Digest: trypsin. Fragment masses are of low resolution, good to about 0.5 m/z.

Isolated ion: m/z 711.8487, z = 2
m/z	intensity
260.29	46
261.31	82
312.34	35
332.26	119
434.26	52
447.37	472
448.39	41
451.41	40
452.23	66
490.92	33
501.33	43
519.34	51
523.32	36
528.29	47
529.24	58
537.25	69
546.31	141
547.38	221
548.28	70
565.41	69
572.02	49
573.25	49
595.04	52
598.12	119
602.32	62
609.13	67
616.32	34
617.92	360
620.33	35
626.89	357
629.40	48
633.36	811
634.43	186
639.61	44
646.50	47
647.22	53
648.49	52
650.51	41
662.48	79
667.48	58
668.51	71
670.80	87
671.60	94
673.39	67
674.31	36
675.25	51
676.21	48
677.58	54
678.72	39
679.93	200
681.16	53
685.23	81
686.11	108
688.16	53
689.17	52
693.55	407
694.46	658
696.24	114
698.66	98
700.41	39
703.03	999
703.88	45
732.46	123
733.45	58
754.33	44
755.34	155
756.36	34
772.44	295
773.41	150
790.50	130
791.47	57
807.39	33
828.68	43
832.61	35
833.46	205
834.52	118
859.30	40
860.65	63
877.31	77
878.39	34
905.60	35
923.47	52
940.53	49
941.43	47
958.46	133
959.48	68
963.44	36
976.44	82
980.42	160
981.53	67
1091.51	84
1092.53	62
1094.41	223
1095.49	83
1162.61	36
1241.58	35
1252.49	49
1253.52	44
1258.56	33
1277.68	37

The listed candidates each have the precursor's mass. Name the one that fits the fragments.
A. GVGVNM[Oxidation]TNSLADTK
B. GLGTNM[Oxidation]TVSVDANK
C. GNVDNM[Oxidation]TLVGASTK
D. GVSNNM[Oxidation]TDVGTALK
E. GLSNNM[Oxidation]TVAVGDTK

Option: B; peptide: GLGTNM[Oxidation]TVSVDANK.

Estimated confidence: near certain
Annotated peaks: parent-H2O++ = 703.03, y_6 = 633.36, y_4 = 447.37, y_12-H2O++ = 617.92, y_12++ = 626.89, b_8-H2O = 772.44, y_10 = 1094.41, y_8 = 833.46, y_6 isotope = 634.43, y_9 = 980.42, y_5 = 546.31, b_10-H2O = 958.46, b_8 = 790.50, y_7 = 732.46, y_3 = 332.26, y_8 isotope = 834.52, b_11 = 1091.51, y_10 isotope = 1095.49, y_2 = 261.31, b_10 = 976.44, b_7-H2O = 673.39, y_9 isotope = 981.53, b_11 isotope = 1092.53, y_7 isotope = 733.45, b_8 isotope = 791.47, b_6-NH3 = 573.25, y_5-H2O = 528.29, y_4 isotope = 448.39, y_9-NH3 = 963.44, b_12 = 1162.61, y_6-NH3 = 616.32, b_13-H2O = 1258.56